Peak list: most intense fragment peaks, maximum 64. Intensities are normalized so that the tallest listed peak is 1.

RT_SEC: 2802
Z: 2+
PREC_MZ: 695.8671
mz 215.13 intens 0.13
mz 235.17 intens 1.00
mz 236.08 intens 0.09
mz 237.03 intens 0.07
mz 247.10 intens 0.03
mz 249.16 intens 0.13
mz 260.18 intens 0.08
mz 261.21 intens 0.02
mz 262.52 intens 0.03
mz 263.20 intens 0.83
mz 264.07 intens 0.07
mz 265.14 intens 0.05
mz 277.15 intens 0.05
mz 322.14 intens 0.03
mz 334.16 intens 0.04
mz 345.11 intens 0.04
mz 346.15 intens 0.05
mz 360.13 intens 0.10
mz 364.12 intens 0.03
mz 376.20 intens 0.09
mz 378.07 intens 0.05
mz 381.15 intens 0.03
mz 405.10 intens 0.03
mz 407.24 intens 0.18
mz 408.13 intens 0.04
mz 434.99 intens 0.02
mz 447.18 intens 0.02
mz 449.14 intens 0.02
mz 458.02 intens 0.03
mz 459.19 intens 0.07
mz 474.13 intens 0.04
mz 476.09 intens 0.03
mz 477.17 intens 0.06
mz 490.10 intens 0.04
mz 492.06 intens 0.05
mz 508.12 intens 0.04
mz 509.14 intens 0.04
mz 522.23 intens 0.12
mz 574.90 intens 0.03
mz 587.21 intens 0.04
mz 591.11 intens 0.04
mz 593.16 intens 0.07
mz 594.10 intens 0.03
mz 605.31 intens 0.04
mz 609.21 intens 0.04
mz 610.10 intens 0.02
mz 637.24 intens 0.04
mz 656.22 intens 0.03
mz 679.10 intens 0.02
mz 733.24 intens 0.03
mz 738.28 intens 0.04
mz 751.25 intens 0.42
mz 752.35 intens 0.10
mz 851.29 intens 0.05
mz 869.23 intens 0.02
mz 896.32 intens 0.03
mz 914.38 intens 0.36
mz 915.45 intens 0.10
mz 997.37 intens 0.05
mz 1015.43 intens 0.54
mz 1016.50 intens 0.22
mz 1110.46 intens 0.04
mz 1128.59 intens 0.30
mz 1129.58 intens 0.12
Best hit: VYITYGTADFLK, probability 0.99
Matched intensity: 73% | Backbone bonds with an ion: 8 of 11 | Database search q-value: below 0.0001 | Precursor neutral mass: 1389.720 Da
Fragment annotation: 235.17 = a2; 263.20 = b2; 1015.43 = y9; 751.25 = y7; 914.38 = y8; 1128.59 = y10; 1016.50 = y9 isotope; 407.24 = y3; 1129.58 = y10 isotope; 522.23 = y4; 915.45 = y8 isotope; 752.35 = y7 isotope; 376.20 = b3; 260.18 = y2; 593.16 = y5; 459.19 = b4-H2O; 477.17 = b4; 851.29 = b8-H2O; 997.37 = y9-H2O; 1110.46 = y10-H2O; 408.13 = y3 isotope; 733.24 = y7-H2O; 594.10 = y5 isotope; 896.32 = y8-H2O

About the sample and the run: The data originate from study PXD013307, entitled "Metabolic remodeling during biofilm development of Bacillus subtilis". The sample derives from Bacillus subtilis subsp. subtilis NCIB 3610 = ATCC 6051 = DSM 10. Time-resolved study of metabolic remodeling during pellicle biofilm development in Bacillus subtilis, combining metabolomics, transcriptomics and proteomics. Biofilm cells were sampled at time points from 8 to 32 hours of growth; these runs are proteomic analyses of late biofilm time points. Experimental condition: strain: NCIB 3610; material: pellicle biofilm cells; time: 28 h. Proteins were cut into peptides with trypsin. Fragmentation technique: HCD. Fragment masses are of low resolution, good to about 0.5 m/z.